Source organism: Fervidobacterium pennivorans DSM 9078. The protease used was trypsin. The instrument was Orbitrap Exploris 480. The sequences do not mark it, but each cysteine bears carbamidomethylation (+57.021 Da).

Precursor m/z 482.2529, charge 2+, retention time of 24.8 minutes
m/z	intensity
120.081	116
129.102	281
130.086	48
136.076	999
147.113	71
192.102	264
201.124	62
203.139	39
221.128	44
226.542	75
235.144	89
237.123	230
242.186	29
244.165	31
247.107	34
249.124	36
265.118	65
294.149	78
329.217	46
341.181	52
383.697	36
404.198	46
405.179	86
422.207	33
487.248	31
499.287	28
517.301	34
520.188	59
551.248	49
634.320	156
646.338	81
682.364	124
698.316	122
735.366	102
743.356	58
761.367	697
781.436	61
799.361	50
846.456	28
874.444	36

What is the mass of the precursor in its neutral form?
962.491 Da; that is (m/z − 1.00728) times 2.

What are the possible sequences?
1) KLSSTEDIA, 0.99

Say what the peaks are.
761.37 [b7], 646.34 [b6], 743.36 [b7-H2O], 329.22 [b3], 203.14 [y2], 874.44 [b8], 517.30 [b5], 242.19 [b2], 499.29 [b5-H2O], 846.46 [a8]

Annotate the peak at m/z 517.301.
m/z 517.301 is assigned as b5, that is, the first 5 residues (KLSST), charge 1+.

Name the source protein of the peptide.
Chaperonin GroEL (groEL, H9U9J6), residues 136 to 144.

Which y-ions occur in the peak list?
y2.

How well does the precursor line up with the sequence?
Compared with the calculated m/z (482.2533), the error amounts to -0.8 ppm.